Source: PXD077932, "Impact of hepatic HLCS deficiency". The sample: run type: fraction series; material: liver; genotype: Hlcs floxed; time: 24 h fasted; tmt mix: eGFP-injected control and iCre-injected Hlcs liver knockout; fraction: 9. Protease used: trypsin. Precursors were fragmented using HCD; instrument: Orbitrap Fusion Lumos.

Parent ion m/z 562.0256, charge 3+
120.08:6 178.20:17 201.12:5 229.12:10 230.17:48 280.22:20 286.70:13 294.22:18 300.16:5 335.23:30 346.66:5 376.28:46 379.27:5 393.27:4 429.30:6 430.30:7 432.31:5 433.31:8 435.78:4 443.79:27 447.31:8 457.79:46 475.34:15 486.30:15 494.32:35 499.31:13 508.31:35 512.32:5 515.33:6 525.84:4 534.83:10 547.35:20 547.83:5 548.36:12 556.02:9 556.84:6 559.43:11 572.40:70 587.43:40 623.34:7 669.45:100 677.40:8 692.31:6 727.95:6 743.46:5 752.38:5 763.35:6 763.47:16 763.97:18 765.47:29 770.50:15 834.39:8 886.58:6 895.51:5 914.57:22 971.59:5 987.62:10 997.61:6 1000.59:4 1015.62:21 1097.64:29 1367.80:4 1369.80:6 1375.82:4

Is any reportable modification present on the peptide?
Yes, the peptide carries a TMT 6/10/11-plex tag on the N-terminus, a TMT 6/10/11-plex tag on K1 and a TMT 6/10/11-plex tag on K9.

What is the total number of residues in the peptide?
9 residues.

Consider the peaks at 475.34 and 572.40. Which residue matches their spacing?
Spacing 97.06 -> proline (P), residue mass 97.05.

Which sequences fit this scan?
[+229.1629]-K[+229.1629]PTETPPVK[+229.1629]
P(correct): 0.99
Close rivals: none

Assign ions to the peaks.
- intact tag, 230.17
- y3^2, 286.70
- b1^2, 294.22
- y4^2, 335.23
- y1, 376.28
- b3^2, 393.27
- b4^2, 457.79
- y2, 475.34
- b5-H2O^2, 499.31
- b5^2, 508.31
- b6-H2O^2, 547.83
- p-H2O^3, 556.02
- b6^2, 556.84
- a1, 559.43
- y3, 572.40
- b1, 587.43
- y4, 669.45
- y5, 770.50
- a4, 886.58
- b4, 914.57
- a5, 987.62
- b5-H2O, 997.61
- y7, 1000.59
- b5, 1015.62
- y8, 1097.64

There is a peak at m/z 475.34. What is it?
The peak at m/z 475.34 is y2: the last 2 residues (VK), charge 1+.